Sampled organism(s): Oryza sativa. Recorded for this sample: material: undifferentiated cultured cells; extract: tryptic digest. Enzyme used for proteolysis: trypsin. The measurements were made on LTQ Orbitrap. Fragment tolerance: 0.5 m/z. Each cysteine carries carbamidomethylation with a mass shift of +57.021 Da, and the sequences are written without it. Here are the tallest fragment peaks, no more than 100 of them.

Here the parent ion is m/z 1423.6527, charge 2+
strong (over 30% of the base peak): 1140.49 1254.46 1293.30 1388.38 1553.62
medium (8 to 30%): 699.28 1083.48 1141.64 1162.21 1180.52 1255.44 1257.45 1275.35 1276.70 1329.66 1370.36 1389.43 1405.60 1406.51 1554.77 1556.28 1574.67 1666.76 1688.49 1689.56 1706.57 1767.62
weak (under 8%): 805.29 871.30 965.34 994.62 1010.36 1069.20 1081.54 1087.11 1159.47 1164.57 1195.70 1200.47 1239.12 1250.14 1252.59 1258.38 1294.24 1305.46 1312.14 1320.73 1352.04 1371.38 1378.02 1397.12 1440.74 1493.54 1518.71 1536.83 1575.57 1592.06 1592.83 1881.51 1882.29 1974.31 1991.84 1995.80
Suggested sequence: TSSEALDTCNTIIWNGPMGVFEFEK
P(correct): 99%
Modified residues: only the fixed ones
Precursor mass error: -1.1 ppm
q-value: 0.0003
Source protein: Phosphoglycerate kinase (Os02g0169300, B9EZR6)
Precursor neutral mass: 2845.291 Da
Assigned peaks: 1553.62 (y13), 1254.46 (y11), 1140.49 (y10), 1388.38 (b13-H2O), 1293.30 (b12), 1706.57 (b15), 1389.43 (b13-H2O M+1), 1083.48 (y9), 699.28 (y5), 1666.76 (y14), 1554.77 (y13 M+1), 1329.66 (y23^2+), 1574.67 (b14-H2O), 1767.62 (y15), 1275.35 (b12-H2O), 1141.64 (y10 M+1), 1689.56 (b15-NH3), 1162.21 (b11-H2O), 1180.52 (b11), 1255.44 (y11 M+1), 1688.49 (b15-H2O), 1592.83 (b14), 1294.24 (b12 M+1), 805.29 (b8), 965.34 (b9), 1991.84 (b18), 1440.74 (y12)